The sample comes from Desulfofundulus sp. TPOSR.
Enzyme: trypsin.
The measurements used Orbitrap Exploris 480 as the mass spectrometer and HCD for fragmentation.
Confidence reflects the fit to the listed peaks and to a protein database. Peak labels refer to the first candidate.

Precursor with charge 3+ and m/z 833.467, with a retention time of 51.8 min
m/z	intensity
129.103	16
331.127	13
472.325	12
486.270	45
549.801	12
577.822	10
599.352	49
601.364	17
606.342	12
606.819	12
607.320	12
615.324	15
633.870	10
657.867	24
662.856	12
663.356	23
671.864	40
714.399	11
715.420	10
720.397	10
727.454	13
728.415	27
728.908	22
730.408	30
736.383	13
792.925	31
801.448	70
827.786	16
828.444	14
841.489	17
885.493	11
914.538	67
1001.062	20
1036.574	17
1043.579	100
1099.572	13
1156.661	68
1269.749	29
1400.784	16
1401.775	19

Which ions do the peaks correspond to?
472.33 -> y4; 601.36 -> y5 +E; 730.41 -> y6 +E; 801.45 -> y7 +A; 914.54 -> y8 +I; 1043.58 -> y9 +E; 1156.66 -> y10 +I; 1269.75 -> y11 +L; 1400.78 -> y12 +M; 486.27 -> b4; 599.35 -> b5 +I; 727.45 -> b6 +K; 841.49 -> b7 +N; 549.80 -> b9++ +QE; 615.32 -> b10++ +M; 671.86 -> b11++ +L; 728.42 -> b12++ +I; 792.93 -> b13++ +E; 662.86 -> b11-H2O++; 663.36 -> b11-NH3++; 827.79 -> precursor-NH3+++

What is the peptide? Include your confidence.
{"RLTDIKNQEMLIEIAEELLAR": 0.99}

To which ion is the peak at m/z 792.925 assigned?
The ion b13++ gives the peak at m/z 792.925; it corresponds to the first 13 residues (RLTDIKNQEMLIE), charge 2+.

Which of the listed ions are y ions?
y4, y5, y6, y7, y8, y9, y10, y11 and y12.